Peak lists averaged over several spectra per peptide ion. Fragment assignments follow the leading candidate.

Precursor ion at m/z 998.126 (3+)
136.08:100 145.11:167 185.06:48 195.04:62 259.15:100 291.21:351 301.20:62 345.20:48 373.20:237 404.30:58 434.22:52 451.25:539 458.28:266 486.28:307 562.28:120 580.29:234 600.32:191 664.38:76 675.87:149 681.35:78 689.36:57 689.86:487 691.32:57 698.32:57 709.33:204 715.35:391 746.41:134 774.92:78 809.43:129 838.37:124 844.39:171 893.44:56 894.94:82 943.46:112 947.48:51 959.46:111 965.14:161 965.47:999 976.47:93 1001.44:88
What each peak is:
  291.21 y_1
  451.25 y_2
  580.29 y_3
  709.33 y_4
  838.37 y_5
  1001.44 y_6
  259.15 b_1
  373.20 b_2
  486.28 b_3
  600.32 b_4
  715.35 b_5
  844.39 b_6
  943.46 b_7
  689.86 b_9^2+
  746.41 b_10^2+
  774.92 b_11^2+
  434.22 y_2-NH3
  562.28 y_3-H2O
  691.32 y_4-H2O
  894.94 y_12-H3PO4^2+
  976.47 y_13-H3PO4^2+
  698.32 b_5-NH3
  681.35 b_9-NH3^2+
  809.43 b_12-H3PO4^2+
  947.48 b_14-H3PO4^2+
  345.20 a_2
  458.28 a_3
  965.47 precursor-H3PO4^3+
  664.38 EVYK[iTRAQ4plex] internal
  136.08 imm(Y)
  145.11 whole tag
Proposed peptide: [iTRAQ4plex]-NNINDEVYK[iTRAQ4plex]LGS[Phospho]FEYEEEC[Carbamidomethyl]K[iTRAQ4plex]
Chance of being right: 0.99
Mods: an iTRAQ 4-plex tag on the N-terminus, an iTRAQ 4-plex tag on K9, phosphorylation on S12, carbamidomethylation on C19 and an iTRAQ 4-plex tag on K20; Chemical formula: C119[13C]9H195N29[15N]3O46PS; Theoretical neutral mass: 2991.3575 Da; Explained intensity: 89%; Backbone bonds with an ion: 16 of 19; Residues the ladder does not order: Y8-K9, S12-E14

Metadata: Organism: Plasmodium falciparum. Peptide fragmentation: HCD.